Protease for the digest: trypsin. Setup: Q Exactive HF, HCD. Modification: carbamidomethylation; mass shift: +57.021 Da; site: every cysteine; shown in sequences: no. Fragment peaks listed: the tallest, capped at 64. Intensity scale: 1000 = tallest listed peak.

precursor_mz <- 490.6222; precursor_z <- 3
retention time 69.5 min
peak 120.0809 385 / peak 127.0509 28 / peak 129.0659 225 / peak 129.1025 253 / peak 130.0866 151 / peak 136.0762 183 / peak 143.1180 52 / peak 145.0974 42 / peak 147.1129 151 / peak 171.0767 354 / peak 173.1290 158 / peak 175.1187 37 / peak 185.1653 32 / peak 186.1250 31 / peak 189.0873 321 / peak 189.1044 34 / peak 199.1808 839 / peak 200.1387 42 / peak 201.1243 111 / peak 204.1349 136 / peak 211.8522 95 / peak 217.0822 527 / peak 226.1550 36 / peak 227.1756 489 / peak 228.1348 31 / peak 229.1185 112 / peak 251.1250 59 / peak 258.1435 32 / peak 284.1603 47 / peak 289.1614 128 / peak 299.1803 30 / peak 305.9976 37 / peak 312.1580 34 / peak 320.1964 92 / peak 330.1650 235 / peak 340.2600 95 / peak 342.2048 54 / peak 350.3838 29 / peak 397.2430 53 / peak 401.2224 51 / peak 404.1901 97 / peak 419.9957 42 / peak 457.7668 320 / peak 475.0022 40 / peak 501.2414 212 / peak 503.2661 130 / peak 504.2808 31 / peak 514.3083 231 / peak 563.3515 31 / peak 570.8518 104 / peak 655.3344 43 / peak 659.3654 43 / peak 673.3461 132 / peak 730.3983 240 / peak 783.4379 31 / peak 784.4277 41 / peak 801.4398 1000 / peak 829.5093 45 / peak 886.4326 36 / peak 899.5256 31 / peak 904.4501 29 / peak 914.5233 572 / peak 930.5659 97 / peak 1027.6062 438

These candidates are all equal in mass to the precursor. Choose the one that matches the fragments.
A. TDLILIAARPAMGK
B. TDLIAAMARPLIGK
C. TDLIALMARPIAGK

TDLILIAARPAMGK, listed as A.

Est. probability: 99%
Annotated peaks: y(1)-H2O at 129.1025; y(1)-NH3 at 130.0866; y(1) at 147.1129; y(2)-H2O at 186.1250; a(2) at 189.0873; LI-CO internal at 199.1808; DL-CO internal at 201.1243; y(2) at 204.1349; b(2) at 217.0822; LI internal at 227.1756; DL internal at 229.1185; AAR internal at 299.1803; b(3)-H2O at 312.1580; b(3) at 330.1650; LIL internal at 340.2600; DLI internal at 342.2048; y(8)^2 at 401.2224; y(9)^2 at 457.7668; y(5) at 503.2661; y(10)^2 at 514.3083; y(11)^2 at 570.8518; y(6) at 659.3654; y(7) at 730.3983; y(8) at 801.4398; y(9) at 914.5233; y(10) at 1027.6062